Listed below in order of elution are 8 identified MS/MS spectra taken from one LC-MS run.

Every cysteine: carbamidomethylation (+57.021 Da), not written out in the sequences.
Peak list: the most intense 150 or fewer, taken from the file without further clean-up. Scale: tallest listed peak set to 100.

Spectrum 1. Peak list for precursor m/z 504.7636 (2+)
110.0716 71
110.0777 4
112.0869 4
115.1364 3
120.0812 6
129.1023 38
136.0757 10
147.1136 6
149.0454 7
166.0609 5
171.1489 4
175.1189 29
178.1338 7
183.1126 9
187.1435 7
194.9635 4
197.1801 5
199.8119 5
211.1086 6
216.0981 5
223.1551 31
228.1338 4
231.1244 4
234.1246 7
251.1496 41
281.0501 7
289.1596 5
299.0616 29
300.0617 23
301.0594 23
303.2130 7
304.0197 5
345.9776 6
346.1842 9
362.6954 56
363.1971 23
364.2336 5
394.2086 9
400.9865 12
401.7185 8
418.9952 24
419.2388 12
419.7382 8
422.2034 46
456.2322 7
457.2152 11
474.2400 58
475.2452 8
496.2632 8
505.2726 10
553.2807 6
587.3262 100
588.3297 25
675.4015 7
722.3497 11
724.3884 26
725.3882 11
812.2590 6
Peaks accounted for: 175.1189 [y1 +R], 289.1596 [y2 +N], 346.1842 [y3 +G], 474.2400 [y4 +Q], 587.3262 [y5 +I], 724.3884 [y6 +H], 362.6954 [y6++], 419.2388 [y7++ +L], 422.2034 [b3 +(ac)-ELH], 456.2322 [y4-H2O], 457.2152 [y4-NH3], 394.2086 [a3], 223.1551 [LH-CO internal], 251.1496 [LH internal], 364.2336 [LHI internal], 110.0716 [immonium H], 112.0869 [immonium R-NH3], 363.1971 [y6++ M+1], 419.7382 [y7++ M+1], 475.2452 [y4 M+1], 588.3297 [y5 M+1], 725.3882 [y6 M+1]
Candidate sequences:
1. (ac)-ELHIQGNR (confidence 0.99)

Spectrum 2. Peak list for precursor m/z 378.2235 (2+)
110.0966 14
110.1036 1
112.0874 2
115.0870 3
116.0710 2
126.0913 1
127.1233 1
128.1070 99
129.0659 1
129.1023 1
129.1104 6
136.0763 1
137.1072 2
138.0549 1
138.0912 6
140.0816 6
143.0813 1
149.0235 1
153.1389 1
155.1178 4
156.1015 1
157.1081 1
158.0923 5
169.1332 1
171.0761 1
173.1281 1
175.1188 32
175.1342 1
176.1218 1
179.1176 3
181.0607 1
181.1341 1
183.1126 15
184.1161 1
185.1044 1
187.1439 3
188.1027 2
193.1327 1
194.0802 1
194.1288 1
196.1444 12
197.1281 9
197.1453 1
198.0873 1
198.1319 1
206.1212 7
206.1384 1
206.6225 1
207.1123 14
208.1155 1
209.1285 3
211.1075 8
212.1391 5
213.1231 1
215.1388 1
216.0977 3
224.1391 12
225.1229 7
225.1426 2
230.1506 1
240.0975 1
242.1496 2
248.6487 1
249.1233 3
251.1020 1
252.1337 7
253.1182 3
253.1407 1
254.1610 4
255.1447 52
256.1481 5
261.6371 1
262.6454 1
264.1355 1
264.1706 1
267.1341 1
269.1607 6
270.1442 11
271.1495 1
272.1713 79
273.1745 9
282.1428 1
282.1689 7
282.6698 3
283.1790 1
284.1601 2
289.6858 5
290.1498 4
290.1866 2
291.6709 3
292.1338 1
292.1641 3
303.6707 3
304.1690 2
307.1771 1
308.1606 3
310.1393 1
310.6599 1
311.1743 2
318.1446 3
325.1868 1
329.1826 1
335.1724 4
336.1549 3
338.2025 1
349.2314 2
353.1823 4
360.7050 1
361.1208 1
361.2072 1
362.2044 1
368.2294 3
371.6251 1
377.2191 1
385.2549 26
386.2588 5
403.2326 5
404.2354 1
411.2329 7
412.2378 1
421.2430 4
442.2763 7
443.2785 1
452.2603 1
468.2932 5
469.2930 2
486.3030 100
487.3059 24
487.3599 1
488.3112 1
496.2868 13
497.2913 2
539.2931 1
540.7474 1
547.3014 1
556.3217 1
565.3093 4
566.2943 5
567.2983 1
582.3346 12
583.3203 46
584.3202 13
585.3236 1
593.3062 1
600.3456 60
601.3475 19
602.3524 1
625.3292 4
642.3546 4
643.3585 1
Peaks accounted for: 175.1188 [y1 +R], 272.1713 [y2 +P], 385.2549 [y3 +L], 486.3030 [y4 +T], 600.3456 [y5 +N], 156.1015 [b1 +(ac)-L], 270.1442 [b2 +N], 157.1081 [y1-H2O], 158.0923 [y1-NH3], 254.1610 [y2-H2O], 255.1447 [y2-NH3], 368.2294 [y3-NH3], 468.2932 [y4-H2O], 582.3346 [y5-H2O], 583.3203 [y5-NH3], 291.6709 [y5-H2O++], 292.1641 [y5-NH3++], 252.1337 [b2-H2O], 253.1182 [b2-NH3], 353.1823 [b3-H2O], 128.1070 [a1], 242.1496 [a2], 187.1439 [TL-CO internal], 188.1027 [NT-CO internal], 197.1281 [TL-H2O internal], 198.0873 [NT-H2O internal], 215.1388 [TL internal], 216.0977 [NT internal], 329.1826 [NTL internal], 112.0874 [immonium R-NH3], 129.1104 [a1 M+1], 176.1218 [y1 M+1], 198.1319 [TL-H2O internal M+1], 256.1481 [y2-NH3 M+1], 271.1495 [b2 M+1], 273.1745 [y2 M+1], 386.2588 [y3 M+1], 469.2930 [y4-H2O M+1], 487.3059 [y4 M+1], 488.3112 [y4 M+2], 584.3202 [y5-NH3 M+1], 585.3236 [y5-NH3 M+2], 601.3475 [y5 M+1], 602.3524 [y5 M+2]
Candidate sequences:
1. (ac)-LNTLPR (confidence 0.98)

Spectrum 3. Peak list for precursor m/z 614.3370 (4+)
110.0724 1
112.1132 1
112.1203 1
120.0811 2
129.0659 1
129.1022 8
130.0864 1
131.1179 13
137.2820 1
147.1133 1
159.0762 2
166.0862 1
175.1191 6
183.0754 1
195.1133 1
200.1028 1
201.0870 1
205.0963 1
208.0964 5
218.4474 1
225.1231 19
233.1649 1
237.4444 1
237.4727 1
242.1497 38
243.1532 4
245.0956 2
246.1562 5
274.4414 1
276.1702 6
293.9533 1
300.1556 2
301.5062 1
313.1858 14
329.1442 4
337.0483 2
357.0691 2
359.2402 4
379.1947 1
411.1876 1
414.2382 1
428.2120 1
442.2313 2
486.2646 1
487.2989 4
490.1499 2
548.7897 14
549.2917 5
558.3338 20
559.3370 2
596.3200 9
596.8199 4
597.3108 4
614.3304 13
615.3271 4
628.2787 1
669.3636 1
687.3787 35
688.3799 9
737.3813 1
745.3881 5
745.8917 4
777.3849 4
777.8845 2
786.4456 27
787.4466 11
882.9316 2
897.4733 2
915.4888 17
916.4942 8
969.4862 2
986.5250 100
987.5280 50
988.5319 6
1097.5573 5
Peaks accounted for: 175.1191 [y1 +R], 246.1562 [y2 +A], 359.2402 [y3 +L], 487.2989 [y4 +Q], 558.3338 [y5 +A], 687.3787 [y6 +E], 786.4456 [y7 +V], 915.4888 [y8 +E], 986.5250 [y9 +A], 669.3636 [y6-H2O], 897.4733 [y8-H2O], 1097.5573 [y10-NH3], 548.7897 [y10-H2O++], 614.3304 [precursor++++], 183.0754 [AE-H2O internal], 200.1028 [QA internal], 201.0870 [AE internal], 242.1497 [IQ internal], 300.1556 [AEV internal], 313.1858 [IQA internal], 329.1442 [QAE internal], 428.2120 [QAEV internal], 442.2313 [IQAE internal], 243.1532 [IQ internal M+1], 549.2917 [y10-H2O++ M+1], 559.3370 [y5 M+1], 688.3799 [y6 M+1], 787.4466 [y7 M+1], 916.4942 [y8 M+1], 987.5280 [y9 M+1], 988.5319 [y9 M+2]
Candidate sequences:
1. (ac)-KKREDDEKRIQAEVEAQLAR (confidence 0.90)

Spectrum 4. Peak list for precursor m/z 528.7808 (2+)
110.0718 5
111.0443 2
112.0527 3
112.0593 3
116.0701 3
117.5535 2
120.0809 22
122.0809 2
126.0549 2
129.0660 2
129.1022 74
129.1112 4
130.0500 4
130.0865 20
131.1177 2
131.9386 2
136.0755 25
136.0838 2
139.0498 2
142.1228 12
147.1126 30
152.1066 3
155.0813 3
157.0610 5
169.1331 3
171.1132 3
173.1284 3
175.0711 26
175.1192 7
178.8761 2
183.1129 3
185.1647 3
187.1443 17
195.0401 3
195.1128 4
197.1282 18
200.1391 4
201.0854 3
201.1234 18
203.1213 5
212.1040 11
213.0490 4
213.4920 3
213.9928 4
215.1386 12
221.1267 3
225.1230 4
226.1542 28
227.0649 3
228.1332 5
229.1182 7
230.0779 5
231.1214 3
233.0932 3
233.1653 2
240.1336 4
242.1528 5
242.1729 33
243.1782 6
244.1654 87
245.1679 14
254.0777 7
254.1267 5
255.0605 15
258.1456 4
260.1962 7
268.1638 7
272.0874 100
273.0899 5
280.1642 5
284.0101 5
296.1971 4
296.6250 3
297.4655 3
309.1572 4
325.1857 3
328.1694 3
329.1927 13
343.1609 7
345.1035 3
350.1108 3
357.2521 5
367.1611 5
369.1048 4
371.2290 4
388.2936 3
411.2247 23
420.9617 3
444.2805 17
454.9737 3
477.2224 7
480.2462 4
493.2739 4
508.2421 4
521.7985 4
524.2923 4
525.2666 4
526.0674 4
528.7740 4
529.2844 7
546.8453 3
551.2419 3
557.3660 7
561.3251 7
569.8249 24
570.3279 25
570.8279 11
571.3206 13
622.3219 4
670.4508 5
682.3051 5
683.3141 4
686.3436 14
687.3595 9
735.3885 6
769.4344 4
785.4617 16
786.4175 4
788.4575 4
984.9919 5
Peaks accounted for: 147.1126 [y1 +K], 244.1654 [y2 +P], 357.2521 [y3 +L], 444.2805 [y4 +S], 557.3660 [y5 +I], 670.4508 [y6 +L], 272.0874 [b2 +(ac)-DN], 129.1022 [y1-H2O], 130.0865 [y1-NH3], 226.1542 [y2-H2O], 254.0777 [b2-H2O], 255.0605 [b2-NH3], 369.1048 [b3-H2O], 682.3051 [b6-H2O], 130.0500 [a1], 343.1609 [NDL internal], 245.1679 [y2 M+1], 273.0899 [b2 M+1], 683.3141 [b6-H2O M+1]
Candidate sequences:
1. (ac)-DNDLISLPK (confidence 0.99)

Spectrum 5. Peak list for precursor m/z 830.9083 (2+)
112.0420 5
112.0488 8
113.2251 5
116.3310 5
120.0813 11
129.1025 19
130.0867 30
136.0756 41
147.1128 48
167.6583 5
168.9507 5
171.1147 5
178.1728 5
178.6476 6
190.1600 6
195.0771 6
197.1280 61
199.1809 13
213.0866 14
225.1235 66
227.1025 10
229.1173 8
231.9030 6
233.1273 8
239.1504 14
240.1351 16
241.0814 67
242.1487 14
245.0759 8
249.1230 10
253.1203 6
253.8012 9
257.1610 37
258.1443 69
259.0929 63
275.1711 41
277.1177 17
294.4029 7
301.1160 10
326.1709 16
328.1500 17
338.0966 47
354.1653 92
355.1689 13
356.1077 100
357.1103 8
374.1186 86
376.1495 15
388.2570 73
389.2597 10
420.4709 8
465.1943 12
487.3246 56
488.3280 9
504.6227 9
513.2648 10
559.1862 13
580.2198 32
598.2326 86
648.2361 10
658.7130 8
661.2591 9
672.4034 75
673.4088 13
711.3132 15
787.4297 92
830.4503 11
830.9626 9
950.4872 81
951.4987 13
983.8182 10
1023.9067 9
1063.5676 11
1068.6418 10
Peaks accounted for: 147.1128 [y1 +K], 275.1711 [y2 +Q], 388.2570 [y3 +L], 487.3246 [y4 +V], 672.4034 [y6 +GQ], 787.4297 [y7 +D], 950.4872 [y8 +Y], 1063.5676 [y9 +L], 225.1235 [b2 +(pyro)-QL], 354.1653 [b3 +E], 598.2326 [b5 +ED], 711.3132 [b6 +L], 129.1025 [y1-H2O], 130.0867 [y1-NH3], 257.1610 [y2-H2O], 258.1443 [y2-NH3], 465.1943 [b4-H2O], 580.2198 [b5-H2O], 197.1280 [a2], 326.1709 [a3], 229.1173 [DL internal], 241.0814 [EE-H2O internal], 242.1487 [LQ internal], 245.0759 [ED internal], 259.0929 [EE internal], 301.1160 [DGQ internal], 356.1077 [EED-H2O internal], 374.1186 [EED internal], 136.0756 [immonium Y], 355.1689 [b3 M+1], 357.1103 [EED-H2O internal M+1], 389.2597 [y3 M+1], 488.3280 [y4 M+1], 673.4088 [y6 M+1], 951.4987 [y8 M+1]
Candidate sequences:
1. (pyro)-QLEEDLYDGQVLQK (confidence 0.99)

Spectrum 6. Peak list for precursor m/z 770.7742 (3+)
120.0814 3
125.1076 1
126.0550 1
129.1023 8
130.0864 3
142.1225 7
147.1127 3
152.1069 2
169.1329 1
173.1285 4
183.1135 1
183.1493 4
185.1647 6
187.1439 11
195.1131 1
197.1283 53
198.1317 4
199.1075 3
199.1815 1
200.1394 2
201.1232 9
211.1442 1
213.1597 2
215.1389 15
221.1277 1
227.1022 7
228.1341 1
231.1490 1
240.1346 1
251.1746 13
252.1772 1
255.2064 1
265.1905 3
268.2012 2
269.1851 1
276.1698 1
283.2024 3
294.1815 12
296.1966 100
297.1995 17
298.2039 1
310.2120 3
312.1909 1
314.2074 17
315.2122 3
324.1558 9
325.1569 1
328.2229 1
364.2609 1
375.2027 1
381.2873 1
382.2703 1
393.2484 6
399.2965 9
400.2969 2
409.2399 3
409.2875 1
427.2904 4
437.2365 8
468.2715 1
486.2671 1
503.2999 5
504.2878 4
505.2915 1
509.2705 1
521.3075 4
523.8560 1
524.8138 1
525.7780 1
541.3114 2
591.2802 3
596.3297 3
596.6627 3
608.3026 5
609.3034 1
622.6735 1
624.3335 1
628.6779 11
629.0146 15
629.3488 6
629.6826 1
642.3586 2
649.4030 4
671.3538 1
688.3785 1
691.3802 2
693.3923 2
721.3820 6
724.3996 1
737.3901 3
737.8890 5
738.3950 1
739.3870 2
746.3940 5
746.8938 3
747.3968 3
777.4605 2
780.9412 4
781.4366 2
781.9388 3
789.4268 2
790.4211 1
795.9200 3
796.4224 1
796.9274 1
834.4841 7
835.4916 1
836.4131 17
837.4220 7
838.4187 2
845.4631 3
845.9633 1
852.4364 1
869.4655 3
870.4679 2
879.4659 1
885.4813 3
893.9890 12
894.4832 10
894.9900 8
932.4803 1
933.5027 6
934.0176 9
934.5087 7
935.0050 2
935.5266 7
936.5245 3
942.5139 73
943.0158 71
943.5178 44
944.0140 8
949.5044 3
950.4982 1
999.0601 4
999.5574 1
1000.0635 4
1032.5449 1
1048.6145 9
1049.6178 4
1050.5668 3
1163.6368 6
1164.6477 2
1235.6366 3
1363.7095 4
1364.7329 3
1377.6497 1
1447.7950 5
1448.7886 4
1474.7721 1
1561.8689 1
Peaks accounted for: 147.1127 [y1 +K], 294.1815 [y2 +F], 393.2484 [y3 +V], 197.1283 [y3++], 521.3075 [y4 +Q], 649.4030 [y5 +K], 777.4605 [y6 +Q], 834.4841 [y7 +G], 935.5266 [y8 +T], 468.2715 [y8++], 1048.6145 [y9 +L], 524.8138 [y9++], 1163.6368 [y10 +D], 1447.7950 [y13 +GNL], 724.3996 [y13++], 780.9412 [y14++ +L], 845.4631 [y15++ +E], 893.9890 [y16++ +P], 942.5139 [y17++ +P], 999.0601 [y18++ +L], 215.1389 [b2 +LT], 314.2074 [b3 +V], 427.2904 [b4 +L], 129.1023 [y1-H2O], 130.0864 [y1-NH3], 276.1698 [y2-H2O], 503.2999 [y4-H2O], 885.4813 [y16-NH3++], 933.5027 [y17-H2O++], 296.1966 [b3-H2O], 187.1439 [a2], 399.2965 [a4], 173.1285 [TV-CO internal], 183.1135 [TV-H2O internal], 183.1493 [LP-CO internal], 185.1647 [VL-CO internal], 195.1131 [PP internal], 199.1075 [PE-CO internal], 200.1394 [NL-CO internal], 201.1232 [TV internal], 211.1442 [LP internal], 213.1597 [VL internal], 227.1022 [PE internal], 228.1341 [NL internal], 310.2120 [VLP internal], 324.1558 [PPE internal], 375.2027 [QVF internal], 437.2365 [LPPE internal], 608.3026 [PPELGN internal], 624.3335 [PELGNL internal], 120.0814 [immonium F], 297.1995 [b3-H2O M+1], 298.2039 [b3-H2O M+2], 315.2122 [b3 M+1], 325.1569 [PPE internal M+1], 400.2969 [a4 M+1], 609.3034 [PPELGN internal M+1], 781.4366 [y14++ M+1], 781.9388 [y14++ M+2], 835.4916 [y7 M+1], 845.9633 [y15++ M+1], 894.4832 [y16++ M+1], 894.9900 [y16++ M+2], 936.5245 [y8 M+1], 943.0158 [y17++ M+1], 943.5178 [y17++ M+2], 944.0140 [y17++ M+3], 999.5574 [y18++ M+1], 1049.6178 [y9 M+1], 1164.6477 [y10 M+1], 1448.7886 [y13 M+1]
Candidate sequences:
1. LTVLPPELGNLDLTGQKQVFK (confidence 0.99)

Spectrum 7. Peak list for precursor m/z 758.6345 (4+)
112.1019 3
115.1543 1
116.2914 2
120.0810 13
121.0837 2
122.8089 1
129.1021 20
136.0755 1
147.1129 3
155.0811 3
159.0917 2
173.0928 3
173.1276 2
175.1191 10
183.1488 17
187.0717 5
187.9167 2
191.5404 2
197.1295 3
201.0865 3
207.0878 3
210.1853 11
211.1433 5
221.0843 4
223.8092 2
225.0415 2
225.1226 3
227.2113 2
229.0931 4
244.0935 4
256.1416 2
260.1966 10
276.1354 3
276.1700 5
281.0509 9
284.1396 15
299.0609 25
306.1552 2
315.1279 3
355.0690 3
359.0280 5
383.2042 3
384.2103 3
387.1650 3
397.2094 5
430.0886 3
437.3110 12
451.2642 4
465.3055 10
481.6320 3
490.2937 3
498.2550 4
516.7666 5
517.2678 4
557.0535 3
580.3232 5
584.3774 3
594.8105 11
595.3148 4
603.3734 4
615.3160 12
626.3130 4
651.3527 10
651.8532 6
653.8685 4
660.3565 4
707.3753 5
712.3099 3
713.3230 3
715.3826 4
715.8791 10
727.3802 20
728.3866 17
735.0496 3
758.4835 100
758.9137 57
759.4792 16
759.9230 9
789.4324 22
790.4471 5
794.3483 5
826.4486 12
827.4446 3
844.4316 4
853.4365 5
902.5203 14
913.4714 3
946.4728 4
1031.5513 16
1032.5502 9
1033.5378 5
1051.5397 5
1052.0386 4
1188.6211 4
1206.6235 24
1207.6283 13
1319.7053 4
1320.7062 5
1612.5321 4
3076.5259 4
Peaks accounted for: 175.1191 [y1 +R], 451.2642 [y3 +YI], 727.3802 [y5 +FE], 826.4486 [y6 +V], 1206.6235 [y10], 1319.7053 [y11 +L], 660.3565 [y11++], 201.0865 [b2 +AE], 315.1279 [b3 +N], 712.3099 [b6 +NPW], 946.4728 [y7-NH3], 516.7666 [y8-H2O++], 1188.6211 [y10-H2O], 594.8105 [y10-H2O++], 651.3527 [y11-H2O++], 715.3826 [y12-H2O++], 715.8791 [y12-NH3++], 853.4365 [y14-NH3++], 1051.5397 [y18-NH3++], 794.3483 [b7-NH3], 173.0928 [a2], 383.2042 [PWV internal], 397.2094 [PIAD internal], 120.0810 [immonium F], 136.0755 [immonium Y], 159.0917 [immonium W], 121.0837 [immonium F M+1], 517.2678 [y8-H2O++ M+1], 595.3148 [y10-H2O++ M+1], 651.8532 [y11-H2O++ M+1], 728.3866 [y5 M+1], 827.4446 [y6 M+1], 1052.0386 [y18-NH3++ M+1], 1207.6283 [y10 M+1], 1320.7062 [y11 M+1]
Candidate sequences:
1. AENNPWVTPIADQFQLGVSHVFEYIR picked at isotope +1 (confidence 0.90)

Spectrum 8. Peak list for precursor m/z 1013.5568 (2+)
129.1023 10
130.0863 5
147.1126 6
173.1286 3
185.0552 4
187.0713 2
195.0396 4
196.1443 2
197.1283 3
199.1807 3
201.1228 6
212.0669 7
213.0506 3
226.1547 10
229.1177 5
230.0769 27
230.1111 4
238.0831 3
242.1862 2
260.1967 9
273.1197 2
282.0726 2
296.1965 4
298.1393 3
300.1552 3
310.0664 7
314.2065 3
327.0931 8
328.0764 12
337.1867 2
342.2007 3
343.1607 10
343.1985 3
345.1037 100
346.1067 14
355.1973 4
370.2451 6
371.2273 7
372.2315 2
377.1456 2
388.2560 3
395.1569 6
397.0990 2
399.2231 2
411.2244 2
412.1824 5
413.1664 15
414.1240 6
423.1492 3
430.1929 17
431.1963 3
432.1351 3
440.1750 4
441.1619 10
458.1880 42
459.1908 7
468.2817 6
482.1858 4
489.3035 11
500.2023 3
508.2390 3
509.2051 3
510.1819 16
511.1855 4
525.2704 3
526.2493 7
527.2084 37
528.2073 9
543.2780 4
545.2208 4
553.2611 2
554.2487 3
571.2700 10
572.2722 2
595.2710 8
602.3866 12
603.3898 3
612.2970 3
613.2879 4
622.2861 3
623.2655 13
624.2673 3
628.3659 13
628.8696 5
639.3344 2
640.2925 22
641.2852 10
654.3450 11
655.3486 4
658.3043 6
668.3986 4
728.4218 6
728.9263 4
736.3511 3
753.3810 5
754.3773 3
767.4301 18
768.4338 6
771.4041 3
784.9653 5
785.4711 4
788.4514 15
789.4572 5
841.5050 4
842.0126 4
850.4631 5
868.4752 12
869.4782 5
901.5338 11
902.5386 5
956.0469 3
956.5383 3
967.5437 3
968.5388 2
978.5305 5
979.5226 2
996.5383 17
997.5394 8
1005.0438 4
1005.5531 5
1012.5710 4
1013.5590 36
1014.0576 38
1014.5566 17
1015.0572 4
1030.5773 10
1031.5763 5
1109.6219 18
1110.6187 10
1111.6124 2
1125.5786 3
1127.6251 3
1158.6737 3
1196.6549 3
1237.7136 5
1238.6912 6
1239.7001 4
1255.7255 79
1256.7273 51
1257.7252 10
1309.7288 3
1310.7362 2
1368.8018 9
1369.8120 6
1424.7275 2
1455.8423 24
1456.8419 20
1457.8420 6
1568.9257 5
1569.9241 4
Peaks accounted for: 147.1126 [y1 +K], 260.1967 [y2 +L], 388.2560 [y3 +Q], 489.3035 [y4 +T], 602.3866 [y5 +L], 788.4514 [y7 +GE], 901.5338 [y8 +I], 1030.5773 [y9 +E], 1158.6737 [y10 +K], 1255.7255 [y11 +P], 628.3659 [y11++], 1368.8018 [y12 +L], 1455.8423 [y13 +S], 728.4218 [y13++], 1568.9257 [y14 +I], 784.9653 [y14++], 841.5050 [y15++ +L], 956.0469 [y17++ +ND], 230.0769 [b2 +DN], 345.1037 [b3 +D], 458.1880 [b4 +L], 571.2700 [b5 +I], 658.3043 [b6 +S], 996.5383 [b9 +LPK], 1125.5786 [b10 +E], 1424.7275 [b13 +IGE], 129.1023 [y1-H2O], 130.0863 [y1-NH3], 242.1862 [y2-H2O], 370.2451 [y3-H2O], 371.2273 [y3-NH3], 1237.7136 [y11-H2O], 1238.6912 [y11-NH3], 212.0669 [b2-H2O], 213.0506 [b2-NH3], 327.0931 [b3-H2O], 328.0764 [b3-NH3], 440.1750 [b4-H2O], 441.1619 [b4-NH3], 553.2611 [b5-H2O], 554.2487 [b5-NH3], 640.2925 [b6-H2O], 753.3810 [b7-H2O], 978.5305 [b9-H2O], 639.3344 [b12-H2O++], 430.1929 [a4], 543.2780 [a5], 968.5388 [a9], 1005.0438 [precursor-NH3++], 1013.5590 [precursor++], 173.1286 [IS-CO internal], 187.0713 [GE internal], 201.1228 [IS internal], 226.1547 [PK internal], 229.1177 [DL internal], 230.1111 [TQ internal], 296.1965 [LIS-H2O internal], 300.1552 [EIG internal], 314.2065 [LIS internal], 337.1867 [PKE-H2O internal], 342.2007 [DLI internal], 343.1607 [NDL internal], 343.1985 [LTQ internal], 355.1973 [PKE internal], 468.2817 [LPKE internal], 654.3450 [PKEIGE internal], 346.1067 [b3 M+1], 372.2315 [y3-NH3 M+1], 431.1963 [a4 M+1], 459.1908 [b4 M+1], 572.2722 [b5 M+1], 603.3898 [y5 M+1], 628.8696 [y11++ M+1], 655.3486 [PKEIGE internal M+1], 728.9263 [y13++ M+1], 785.4711 [y14++ M+1], 789.4572 [y7 M+1], 842.0126 [y15++ M+1], 902.5386 [y8 M+1], 997.5394 [b9 M+1], 1005.5531 [precursor-NH3++ M+1], 1014.0576 [precursor++ M+1], 1014.5566 [precursor++ M+2], 1015.0572 [precursor++ M+3], 1031.5763 [y9 M+1], 1239.7001 [y11-NH3 M+1], 1256.7273 [y11 M+1], 1257.7252 [y11 M+2], 1369.8120 [y12 M+1], 1456.8419 [y13 M+1], 1457.8420 [y13 M+2], 1569.9241 [y14 M+1]
Candidate sequences:
1. DNDLISLPKEIGELTQLK (confidence 0.99)

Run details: Derived from Homo sapiens. The digesting enzyme was trypsin. How were the ions fragmented? By HCD.